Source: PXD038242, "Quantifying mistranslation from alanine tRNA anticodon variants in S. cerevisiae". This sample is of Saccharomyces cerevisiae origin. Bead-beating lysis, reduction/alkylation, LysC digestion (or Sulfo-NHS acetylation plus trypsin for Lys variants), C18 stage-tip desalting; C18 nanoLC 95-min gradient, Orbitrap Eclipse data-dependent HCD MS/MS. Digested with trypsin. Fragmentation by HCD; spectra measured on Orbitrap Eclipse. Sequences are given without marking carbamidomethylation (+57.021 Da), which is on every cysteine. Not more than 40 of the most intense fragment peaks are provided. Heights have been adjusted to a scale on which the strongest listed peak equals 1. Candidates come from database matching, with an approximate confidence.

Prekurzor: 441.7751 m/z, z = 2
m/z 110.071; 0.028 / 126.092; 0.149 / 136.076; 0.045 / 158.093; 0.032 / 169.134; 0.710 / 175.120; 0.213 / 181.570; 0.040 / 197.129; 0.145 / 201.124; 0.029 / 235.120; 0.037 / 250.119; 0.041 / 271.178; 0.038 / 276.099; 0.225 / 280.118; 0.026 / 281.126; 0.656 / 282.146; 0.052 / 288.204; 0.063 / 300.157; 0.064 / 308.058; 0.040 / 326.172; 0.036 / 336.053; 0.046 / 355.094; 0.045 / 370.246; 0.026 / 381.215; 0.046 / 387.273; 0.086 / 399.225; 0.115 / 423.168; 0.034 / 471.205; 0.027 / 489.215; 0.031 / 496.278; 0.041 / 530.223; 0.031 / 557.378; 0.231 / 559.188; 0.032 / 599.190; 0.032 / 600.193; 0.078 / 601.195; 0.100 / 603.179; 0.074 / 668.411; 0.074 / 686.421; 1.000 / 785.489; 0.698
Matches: {"PVEK[+42.0106]VLR": "very strong, 99%"}
Modified residues: acetylation on K4
Elemental formula: C40H71N11O11
Error: +2.5 ppm
Matched intensity: 69%
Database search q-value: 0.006
Measured neutral mass: 881.536 Da
Specificity: one end was not made by the enzyme
Matched peaks:
y5	686.421
a2	169.134
y6	785.489
y4	557.378
y1	175.120
immonium K(ac)-NH3	126.092
b2	197.129
internal VEK[+42.0106]	399.225
y3	387.273
y5-H2O	668.411
internal EK[+42.0106]	300.157
y2	288.204
internal EK[+42.0106]-H2O	282.146
internal VEK[+42.0106]-H2O	381.215
b4	496.278
y2-NH3	271.178
b3	326.172
y1-NH3	158.093
y3-NH3	370.246